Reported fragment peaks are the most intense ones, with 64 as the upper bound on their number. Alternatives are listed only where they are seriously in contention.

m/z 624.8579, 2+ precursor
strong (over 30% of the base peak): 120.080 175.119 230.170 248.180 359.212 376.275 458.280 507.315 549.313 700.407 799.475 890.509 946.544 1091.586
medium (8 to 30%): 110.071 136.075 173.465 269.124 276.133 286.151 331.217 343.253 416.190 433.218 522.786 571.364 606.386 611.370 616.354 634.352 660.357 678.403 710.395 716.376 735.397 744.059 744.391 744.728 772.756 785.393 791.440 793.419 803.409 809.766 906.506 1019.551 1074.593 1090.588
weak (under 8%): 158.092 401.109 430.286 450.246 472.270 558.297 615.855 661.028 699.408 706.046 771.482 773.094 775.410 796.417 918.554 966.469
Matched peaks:
175.119: y1+ +R
450.246: y3+ +FQ
549.313: y4+ +V
791.440: y6+ +LE
890.509: y7+ +V
359.212: b1+ +(tmt)-E
458.280: b2+ +V
571.364: b3+ +L
700.407: b4+ +E
799.475: b5+ +V
946.544: b6+ +F
1074.593: b7+ +Q
158.092: y1-NH3+
286.151: y2-NH3+
433.218: y3-NH3+
331.217: a1+
430.286: a2+
771.482: a5+
918.554: a6+
615.855: prec-H2O++
276.133: int. FQ
120.080: immonium F
230.170: tag ion
Putative peptide: (tmt)-EVLEVFQR
Estimated confidence: 0.99
Calculated mass: 1247.7077 Da; Precursor error: -5.1 ppm; Bond coverage: 7 of 7; Protein: Trehalose-6-phosphate synthase-like protein (CTHT_0049680, G0SBC0); Organism: Chaetomium thermophilum; Neutral mass: 1247.701 Da; Order taken from the database: none
Likely co-fragmented peptide: (tmt)-VDSQGSYIDGSFVLR, 3+, precursor 624.66. Ions: b5+ 716.376, y7+ 793.419, b6+ 803.409, y8+ 906.506, b7+ 966.469

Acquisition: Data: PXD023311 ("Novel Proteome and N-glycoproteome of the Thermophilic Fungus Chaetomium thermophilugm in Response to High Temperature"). The sample analysed here came from Thermochaetoides thermophila. Experimental condition: strain: CGMCC 3.17990; material: mycelium; medium: CCM medium; time: 3 days growth; temperature: 30, 50 and 55 °C mixed in one TMT set; fraction: 3. The sample was digested using trypsin. Note that the data were acquired on Q Exactive Plus with HCD fragmentation.